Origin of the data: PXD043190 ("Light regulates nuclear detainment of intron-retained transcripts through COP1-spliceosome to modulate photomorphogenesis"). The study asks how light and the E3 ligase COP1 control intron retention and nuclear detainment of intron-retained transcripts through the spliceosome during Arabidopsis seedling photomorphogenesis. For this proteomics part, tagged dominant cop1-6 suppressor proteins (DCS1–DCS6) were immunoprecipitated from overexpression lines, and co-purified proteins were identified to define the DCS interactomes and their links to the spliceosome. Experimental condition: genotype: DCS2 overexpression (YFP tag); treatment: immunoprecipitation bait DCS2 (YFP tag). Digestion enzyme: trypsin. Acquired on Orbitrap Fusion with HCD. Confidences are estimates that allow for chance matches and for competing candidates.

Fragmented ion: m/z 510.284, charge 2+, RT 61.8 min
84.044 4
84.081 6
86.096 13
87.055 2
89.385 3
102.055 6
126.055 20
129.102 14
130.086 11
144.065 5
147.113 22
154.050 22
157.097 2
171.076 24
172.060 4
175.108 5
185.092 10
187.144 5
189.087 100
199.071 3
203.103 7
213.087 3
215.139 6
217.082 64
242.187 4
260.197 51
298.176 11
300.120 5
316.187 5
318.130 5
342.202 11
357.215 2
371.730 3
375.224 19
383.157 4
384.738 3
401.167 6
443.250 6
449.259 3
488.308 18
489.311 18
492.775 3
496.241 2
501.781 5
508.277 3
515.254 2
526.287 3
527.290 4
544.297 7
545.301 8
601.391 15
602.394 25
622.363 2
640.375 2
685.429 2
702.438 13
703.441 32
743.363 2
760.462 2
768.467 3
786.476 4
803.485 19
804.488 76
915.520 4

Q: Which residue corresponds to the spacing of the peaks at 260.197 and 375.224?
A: The separation is 115.027, consistent with aspartate (D) at residue mass 115.027.

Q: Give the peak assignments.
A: 147.113 = y1, 260.197 = y2, 375.224 = y3, 488.308 = y4, 601.391 = y5, 702.438 = y6, 803.485 = y7, 217.082 = b2, 318.130 = b3, 129.102 = y1-H2O, 130.086 = y1-NH3, 242.187 = y2-H2O, 357.215 = y3-H2O, 199.071 = b2-H2O, 300.120 = b3-H2O, 401.167 = b4-H2O, 189.087 = a2, 175.108 = internal TT-CO, 185.092 = internal TT-H2O, 187.144 = internal TL-CO, 203.103 = internal TT, 215.139 = internal TL, 298.176 = internal TTL-H2O, 316.187 = internal TTL, 342.202 = internal LLD, 443.250 = internal TLLD, 84.044 = immonium E-H2O, 84.081 = immonium K-NH3, 86.096 = immonium L/I, 102.055 = immonium E

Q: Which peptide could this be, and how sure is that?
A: SETTLLDLK, very high, 99%

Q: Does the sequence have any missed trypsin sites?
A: No.

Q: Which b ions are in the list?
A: b2 and b3.

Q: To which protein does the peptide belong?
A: DEAD-box ATP-dependent RNA helicase 35 (RH35, Q9LU46), residues 506 to 514; number of other genes with the same peptide: 4.

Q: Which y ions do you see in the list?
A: y1, y2, y3, y4, y5, y6 and y7.